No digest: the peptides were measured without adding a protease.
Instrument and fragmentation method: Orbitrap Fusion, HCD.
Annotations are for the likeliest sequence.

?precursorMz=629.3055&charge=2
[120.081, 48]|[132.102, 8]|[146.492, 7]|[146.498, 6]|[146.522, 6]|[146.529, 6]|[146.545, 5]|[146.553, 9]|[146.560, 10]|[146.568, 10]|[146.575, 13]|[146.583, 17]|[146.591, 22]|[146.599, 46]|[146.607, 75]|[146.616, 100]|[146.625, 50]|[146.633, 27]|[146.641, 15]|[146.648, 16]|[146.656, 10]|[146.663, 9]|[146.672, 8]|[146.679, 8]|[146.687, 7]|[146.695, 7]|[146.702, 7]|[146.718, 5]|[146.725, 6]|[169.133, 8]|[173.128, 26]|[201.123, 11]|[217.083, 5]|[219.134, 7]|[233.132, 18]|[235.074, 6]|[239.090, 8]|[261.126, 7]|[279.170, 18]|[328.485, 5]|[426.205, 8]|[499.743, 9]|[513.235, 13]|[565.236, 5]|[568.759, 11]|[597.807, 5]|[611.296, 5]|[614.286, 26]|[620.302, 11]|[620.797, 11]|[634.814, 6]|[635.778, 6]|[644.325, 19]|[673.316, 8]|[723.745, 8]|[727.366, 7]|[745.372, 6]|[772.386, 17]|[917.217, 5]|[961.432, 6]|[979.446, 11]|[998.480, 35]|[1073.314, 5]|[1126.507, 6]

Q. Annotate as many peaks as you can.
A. [(120.081, "F immonium"), (132.102, "y1"), (173.128, "a2"), (201.123, "b2"), (279.170, "y2"), (426.205, "y3"), (513.235, "y4"), (614.286, "y5"), (620.302, "precursor-H2O++"), (620.797, "precursor-NH3++"), (644.325, "b6"), (727.366, "y6"), (745.372, "b7"), (961.432, "b9-H2O"), (979.446, "b9"), (1126.507, "b10")]

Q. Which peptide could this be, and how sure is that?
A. SLDTNLTSM[Oxidation]FL (prob. 99%)